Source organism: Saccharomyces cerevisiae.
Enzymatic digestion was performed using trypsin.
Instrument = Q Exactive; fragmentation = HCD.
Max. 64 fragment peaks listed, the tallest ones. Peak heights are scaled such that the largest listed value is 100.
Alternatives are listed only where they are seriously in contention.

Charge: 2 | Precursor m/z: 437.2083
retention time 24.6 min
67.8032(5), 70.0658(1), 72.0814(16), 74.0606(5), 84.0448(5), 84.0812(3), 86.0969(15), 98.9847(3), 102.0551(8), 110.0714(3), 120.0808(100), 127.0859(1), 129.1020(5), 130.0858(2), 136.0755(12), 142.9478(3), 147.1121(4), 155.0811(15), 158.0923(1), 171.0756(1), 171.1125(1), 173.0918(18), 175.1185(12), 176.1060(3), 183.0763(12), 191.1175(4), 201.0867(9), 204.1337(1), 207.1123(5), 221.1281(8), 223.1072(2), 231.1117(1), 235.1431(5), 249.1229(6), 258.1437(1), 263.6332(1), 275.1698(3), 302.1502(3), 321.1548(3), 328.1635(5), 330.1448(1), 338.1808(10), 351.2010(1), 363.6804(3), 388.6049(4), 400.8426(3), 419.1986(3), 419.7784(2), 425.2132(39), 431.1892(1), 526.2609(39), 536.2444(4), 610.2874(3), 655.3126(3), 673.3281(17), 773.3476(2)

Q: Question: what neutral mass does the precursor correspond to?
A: 872.402 Da, which is the difference m/z − 1.00728 multiplied by 2.

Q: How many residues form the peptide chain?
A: Residue count: 7.

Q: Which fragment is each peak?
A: y1 +R (175.12), y2 +Y (338.18), y3 +S (425.21), y4 +T (526.26), y4++ (263.63), y5 +F (673.33), b2 +EA (201.09), y1-NH3 (158.09), y2-NH3 (321.15), y5-H2O (655.31), y5-H2O++ (328.16), y6-H2O++ (363.68), b2-H2O (183.08), b3-H2O (330.14), b4-H2O (431.19), a1 (102.06), a2 (173.09), int. FT-CO (221.13), int. FT-H2O (231.11), int. FT (249.12), imm(T) (74.06), imm(E-H2O) (84.04), imm(F) (120.08), imm(Y) (136.08)

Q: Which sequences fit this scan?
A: EAFTSYR (99%)

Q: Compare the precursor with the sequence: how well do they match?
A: That is an error of -0.9 ppm, since the calculated m/z is 437.2087.

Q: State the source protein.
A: 25S rRNA (cytosine(2870)-C(5))-methyltransferase (NOP2, P40991), residues 511 to 517.

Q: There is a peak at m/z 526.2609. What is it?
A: Identity of m/z 526.2609: y4 - the last 4 residues (TSYR), charge 1+.